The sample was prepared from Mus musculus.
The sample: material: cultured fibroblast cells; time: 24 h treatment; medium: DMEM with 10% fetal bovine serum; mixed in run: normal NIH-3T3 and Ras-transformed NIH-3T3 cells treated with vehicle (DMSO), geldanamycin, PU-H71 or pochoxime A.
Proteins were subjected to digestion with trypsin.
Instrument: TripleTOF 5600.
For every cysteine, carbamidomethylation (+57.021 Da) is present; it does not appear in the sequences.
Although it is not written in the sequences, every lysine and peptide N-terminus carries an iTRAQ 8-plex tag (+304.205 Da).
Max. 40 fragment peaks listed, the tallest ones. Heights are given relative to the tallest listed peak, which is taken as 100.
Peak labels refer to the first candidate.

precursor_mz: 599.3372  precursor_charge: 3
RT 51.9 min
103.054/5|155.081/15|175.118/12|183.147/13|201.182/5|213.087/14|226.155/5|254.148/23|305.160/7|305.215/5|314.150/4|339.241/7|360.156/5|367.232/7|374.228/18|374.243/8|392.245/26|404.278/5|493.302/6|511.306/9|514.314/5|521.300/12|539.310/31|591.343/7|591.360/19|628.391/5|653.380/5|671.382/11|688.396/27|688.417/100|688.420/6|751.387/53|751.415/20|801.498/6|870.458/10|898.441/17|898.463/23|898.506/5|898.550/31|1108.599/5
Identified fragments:
688.417  y6
751.387  b4
898.550  y8
539.310  b2
392.245  b1
898.463  b5
254.148  int PGV
591.360  y5
155.081  int PG
213.087  int PD
521.300  b2-H2O
175.118  y1
671.382  y6-NH3
367.232  int IPGV
305.160  y2-NH3
801.498  y7
360.156  int FPD
898.506  p++
305.215  intact tag
1108.599  b7
First choice: SFPDFPIPGVLFR (prob. 99%)
Formula: C81[13C]7H130N19[15N]O20 | Theoretical neutral mass: 1794.9975 Da | Precursor mass error: -4.3 ppm | Bond coverage: 8 of 12 | Protein: Adenine phosphoribosyltransferase (Aprt, P08030) | Position in protein: 15-27 | Protein's organism: Mus musculus | Measured neutral mass: 1794.990 Da | Order not shown by the fragments: P3-D4, G9-F12